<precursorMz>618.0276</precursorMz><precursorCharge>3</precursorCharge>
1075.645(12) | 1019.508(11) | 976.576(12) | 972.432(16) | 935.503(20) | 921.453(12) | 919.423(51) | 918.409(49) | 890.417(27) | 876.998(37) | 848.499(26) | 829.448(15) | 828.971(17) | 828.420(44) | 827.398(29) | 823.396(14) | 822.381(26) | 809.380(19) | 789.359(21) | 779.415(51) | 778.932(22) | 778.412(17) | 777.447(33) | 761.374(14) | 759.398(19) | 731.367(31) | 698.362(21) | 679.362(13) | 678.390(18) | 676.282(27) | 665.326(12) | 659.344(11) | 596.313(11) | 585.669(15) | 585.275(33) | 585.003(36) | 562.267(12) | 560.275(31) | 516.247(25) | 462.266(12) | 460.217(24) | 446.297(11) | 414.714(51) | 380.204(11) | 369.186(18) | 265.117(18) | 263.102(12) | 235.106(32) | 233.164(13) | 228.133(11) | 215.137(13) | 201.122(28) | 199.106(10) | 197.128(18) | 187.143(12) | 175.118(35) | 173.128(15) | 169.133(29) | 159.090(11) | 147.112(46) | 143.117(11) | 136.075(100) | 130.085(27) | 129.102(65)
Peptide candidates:
1. VPVIRPDVAKW[Oxidation]ELSVK (low, 40%)
Neutral mass: 1851.061 Da
Interpreted peaks: [(129.102, "y1-H2O"), (130.085, "y1-NH3"), (147.112, "y1"), (159.090, "Imm-W"), (169.133, "a2"), (197.128, "b2"), (215.137, "y4-NH3++"), (380.204, "y6-H2O++"), (446.297, "y4"), (585.003, "y15+++"), (759.398, "y6-H2O"), (777.447, "b7"), (778.932, "y13++"), (876.998, "y15++"), (1075.645, "b10")]

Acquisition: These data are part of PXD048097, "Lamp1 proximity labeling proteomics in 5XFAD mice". The biological material was derived from Mus musculus. Recorded for this sample: treatment: proximity labeling with Lamp1 bait. Proteins were subjected to digestion with trypsin. These are HCD spectra acquired on Q Exactive.